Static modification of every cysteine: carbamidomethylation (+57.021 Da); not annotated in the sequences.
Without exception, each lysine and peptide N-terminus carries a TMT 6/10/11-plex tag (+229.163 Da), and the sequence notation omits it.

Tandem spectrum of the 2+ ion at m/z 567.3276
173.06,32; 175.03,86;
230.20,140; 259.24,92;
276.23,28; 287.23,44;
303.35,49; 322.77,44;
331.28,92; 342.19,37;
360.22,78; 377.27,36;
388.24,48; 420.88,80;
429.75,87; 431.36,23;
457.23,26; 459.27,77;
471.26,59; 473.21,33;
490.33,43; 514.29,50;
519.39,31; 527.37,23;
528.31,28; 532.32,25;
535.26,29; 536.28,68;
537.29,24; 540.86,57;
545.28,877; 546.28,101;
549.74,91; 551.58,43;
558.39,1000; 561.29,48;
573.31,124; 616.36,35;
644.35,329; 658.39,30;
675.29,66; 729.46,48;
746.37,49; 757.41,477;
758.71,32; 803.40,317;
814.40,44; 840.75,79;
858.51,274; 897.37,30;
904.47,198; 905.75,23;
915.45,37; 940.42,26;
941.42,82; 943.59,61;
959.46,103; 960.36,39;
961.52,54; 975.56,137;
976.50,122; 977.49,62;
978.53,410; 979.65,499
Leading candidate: TGANALTTR, almost certain, 99%
Modified residues: only the fixed ones
Calculated monoisotopic mass: 1132.6403 Da
Backbone bonds with an ion: 8 of 8
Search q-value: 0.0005
Peak annotations: 175.03 y1 | 276.23 y2 | 377.27 y3 | 490.33 y4 | 561.29 y5 | 675.29 y6 | 746.37 y7 | 803.40 y8 | 331.28 b1 | 388.24 b2 | 459.27 b3 | 573.31 b4 | 644.35 b5 | 757.41 b6 | 858.51 b7 | 959.46 b8 | 658.39 y6-NH3 | 941.42 b8-H2O | 431.36 a3 | 616.36 a5 | 558.39 precursor-H2O(2+) | 960.36 b8+i

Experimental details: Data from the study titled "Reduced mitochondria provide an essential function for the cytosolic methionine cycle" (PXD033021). The sample was sourced from Paratrimastix pyriformis. Sample conditions: material: cells; tmt channels: differential centrifugation subcellular fractions (LOPIT). Digestion enzyme: trypsin. The peptide ions were fragmented by CID; the mass spectrometer was Orbitrap Fusion. Fragment tolerance: 0.5 m/z.